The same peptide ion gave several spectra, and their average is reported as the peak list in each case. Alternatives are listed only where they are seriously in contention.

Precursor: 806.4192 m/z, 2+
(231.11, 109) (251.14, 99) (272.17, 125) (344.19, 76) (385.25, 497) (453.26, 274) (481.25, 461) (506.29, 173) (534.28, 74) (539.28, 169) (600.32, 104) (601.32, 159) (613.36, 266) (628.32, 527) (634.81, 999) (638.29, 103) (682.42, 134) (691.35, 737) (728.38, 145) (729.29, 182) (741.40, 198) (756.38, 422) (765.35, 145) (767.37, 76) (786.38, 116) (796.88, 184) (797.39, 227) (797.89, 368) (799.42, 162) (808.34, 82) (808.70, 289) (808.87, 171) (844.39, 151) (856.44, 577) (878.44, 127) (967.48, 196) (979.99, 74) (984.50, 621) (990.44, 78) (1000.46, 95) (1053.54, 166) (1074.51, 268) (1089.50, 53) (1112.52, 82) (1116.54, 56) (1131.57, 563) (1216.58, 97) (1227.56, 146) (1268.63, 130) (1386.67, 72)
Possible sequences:
1. MVLHFQGADLDLPR [secure, 99%]
Monoisotopic mass: 1610.8239 Da
Residues the ladder does not order: M1-V2, L10-D11, P13-R14
Fragment assignments: b2 at 231.11, int. LH at 251.14, y2 at 272.17, y3 at 385.25, a4 at 453.26, b4 at 481.25, a5 at 600.32, y5 at 613.36, b5 at 628.32, y11++ at 634.81, y12++ at 691.35, y6 at 728.38, b6 at 756.38, precursor-H2O++ at 797.39, precursor-NH3++ at 797.89, y7 at 799.42, y8 at 856.44, y9-NH3 at 967.48, y9 at 984.50, y10 at 1131.57, b11 at 1227.56, y11 at 1268.63

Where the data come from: This sample is of Zea mays origin. Note that fragmentation was by CID.